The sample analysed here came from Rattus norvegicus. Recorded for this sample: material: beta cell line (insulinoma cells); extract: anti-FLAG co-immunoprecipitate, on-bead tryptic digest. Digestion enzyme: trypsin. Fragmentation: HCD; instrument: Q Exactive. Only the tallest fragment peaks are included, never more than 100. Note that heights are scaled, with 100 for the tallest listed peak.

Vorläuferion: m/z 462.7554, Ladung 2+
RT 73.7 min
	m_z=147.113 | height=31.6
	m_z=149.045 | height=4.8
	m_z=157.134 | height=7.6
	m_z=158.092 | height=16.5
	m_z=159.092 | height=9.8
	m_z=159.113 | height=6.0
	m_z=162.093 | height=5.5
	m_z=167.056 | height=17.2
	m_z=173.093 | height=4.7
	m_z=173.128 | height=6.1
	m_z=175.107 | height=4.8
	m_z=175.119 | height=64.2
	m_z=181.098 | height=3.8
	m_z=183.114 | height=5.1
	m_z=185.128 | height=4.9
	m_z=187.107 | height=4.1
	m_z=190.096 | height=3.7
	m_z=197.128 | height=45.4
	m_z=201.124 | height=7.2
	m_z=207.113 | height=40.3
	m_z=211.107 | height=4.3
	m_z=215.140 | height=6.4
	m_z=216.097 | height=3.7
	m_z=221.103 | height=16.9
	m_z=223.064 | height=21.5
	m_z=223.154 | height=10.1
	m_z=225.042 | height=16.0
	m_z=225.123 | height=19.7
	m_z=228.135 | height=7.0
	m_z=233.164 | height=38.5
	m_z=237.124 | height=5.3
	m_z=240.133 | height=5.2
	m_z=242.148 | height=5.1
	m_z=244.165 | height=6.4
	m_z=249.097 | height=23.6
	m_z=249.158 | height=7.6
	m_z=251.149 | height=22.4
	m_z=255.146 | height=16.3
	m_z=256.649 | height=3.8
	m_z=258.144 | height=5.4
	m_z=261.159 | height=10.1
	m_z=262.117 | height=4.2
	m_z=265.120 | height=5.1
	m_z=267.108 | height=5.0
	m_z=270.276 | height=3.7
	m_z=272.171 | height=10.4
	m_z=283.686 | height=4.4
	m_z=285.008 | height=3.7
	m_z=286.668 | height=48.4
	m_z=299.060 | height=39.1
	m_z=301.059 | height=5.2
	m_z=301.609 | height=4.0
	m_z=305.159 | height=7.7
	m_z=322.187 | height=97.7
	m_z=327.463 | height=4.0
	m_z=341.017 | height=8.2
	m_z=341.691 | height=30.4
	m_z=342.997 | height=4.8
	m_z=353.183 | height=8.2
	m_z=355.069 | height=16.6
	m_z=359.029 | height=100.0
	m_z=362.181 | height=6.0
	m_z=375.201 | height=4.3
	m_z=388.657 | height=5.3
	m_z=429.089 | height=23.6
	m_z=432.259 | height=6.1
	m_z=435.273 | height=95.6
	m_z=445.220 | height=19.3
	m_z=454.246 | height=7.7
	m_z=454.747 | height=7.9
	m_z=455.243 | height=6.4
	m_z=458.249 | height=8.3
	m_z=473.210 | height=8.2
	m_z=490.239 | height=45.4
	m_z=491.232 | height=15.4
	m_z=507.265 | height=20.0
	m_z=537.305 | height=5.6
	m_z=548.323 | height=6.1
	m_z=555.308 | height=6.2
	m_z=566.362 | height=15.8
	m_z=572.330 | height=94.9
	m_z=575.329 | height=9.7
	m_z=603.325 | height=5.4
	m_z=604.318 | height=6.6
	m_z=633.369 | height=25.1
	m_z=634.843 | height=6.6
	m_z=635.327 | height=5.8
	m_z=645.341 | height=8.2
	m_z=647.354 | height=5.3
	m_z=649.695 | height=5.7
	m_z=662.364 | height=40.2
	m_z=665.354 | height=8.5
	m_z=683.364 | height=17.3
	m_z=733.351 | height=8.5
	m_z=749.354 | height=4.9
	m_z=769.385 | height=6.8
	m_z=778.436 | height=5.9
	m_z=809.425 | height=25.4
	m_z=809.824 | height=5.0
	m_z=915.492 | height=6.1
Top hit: [Gln->pyro-Glu]-QLQHIFR (95%)
Modifications: cyclisation to pyroglutamate on the N-terminus
Chemical formula: C43H65N13O10
Mass error: -1.6 ppm
Intensity explained: 41%
Bond coverage: 5 of 6
Neutral mass: 923.496 Da
Order not fixed by the main ion series: Q1-L2
Fragment matches: 158.092: y1-NH3, 175.119: y1, 197.128: a2, 207.113: b2-H2O, 225.123: b2, 286.668: y4 2+, 305.159: y2-NH3, 322.187: y2, 353.183: b3, 435.273: y3, 454.246: precursor-NH3 2+, 454.747: precursor-NH3 2+ iso1, 473.210: b4-NH3, 490.239: b4, 555.308: y4-NH3, 572.330: y4, 575.329: a5, 603.325: b5, 683.364: y5-NH3